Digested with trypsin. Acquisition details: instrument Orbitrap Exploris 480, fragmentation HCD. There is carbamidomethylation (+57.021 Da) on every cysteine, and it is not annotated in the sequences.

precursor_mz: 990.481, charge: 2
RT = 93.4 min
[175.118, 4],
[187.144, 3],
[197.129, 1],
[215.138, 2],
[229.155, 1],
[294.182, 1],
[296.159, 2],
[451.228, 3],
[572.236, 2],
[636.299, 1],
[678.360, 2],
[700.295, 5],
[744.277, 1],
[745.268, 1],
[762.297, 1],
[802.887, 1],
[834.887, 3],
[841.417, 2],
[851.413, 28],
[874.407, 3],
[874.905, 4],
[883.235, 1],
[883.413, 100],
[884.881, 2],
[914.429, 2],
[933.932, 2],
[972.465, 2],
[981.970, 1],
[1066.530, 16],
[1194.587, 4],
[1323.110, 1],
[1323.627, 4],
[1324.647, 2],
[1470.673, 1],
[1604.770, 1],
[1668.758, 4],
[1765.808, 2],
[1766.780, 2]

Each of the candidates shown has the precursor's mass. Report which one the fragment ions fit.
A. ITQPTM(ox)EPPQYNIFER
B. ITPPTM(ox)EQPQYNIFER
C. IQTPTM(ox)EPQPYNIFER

B

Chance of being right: 99%
Peak identities: 175.118 -> y1, 451.228 -> y3, 678.360 -> y5, 841.417 -> y6, 1066.530 -> y8, 1194.587 -> y9, 1323.627 -> y10, 1470.673 -> y11, 1668.758 -> y13, 834.887 -> y13++, 1765.808 -> y14, 883.413 -> y14++, 933.932 -> y15++, 215.138 -> b2, 914.429 -> b8, 1604.770 -> y13-CH4SO, 802.887 -> y13-CH4SO++, 851.413 -> y14-CH4SO++, 874.407 -> y14-H2O++, 874.905 -> y14-NH3++, 197.129 -> b2-H2O, 294.182 -> b3-H2O, 187.144 -> a2, 981.970 -> precursor-NH3++, 296.159 -> int(TPP), 572.236 -> int(PPTM(ox)E), 700.295 -> int(PPTM(ox)EQ)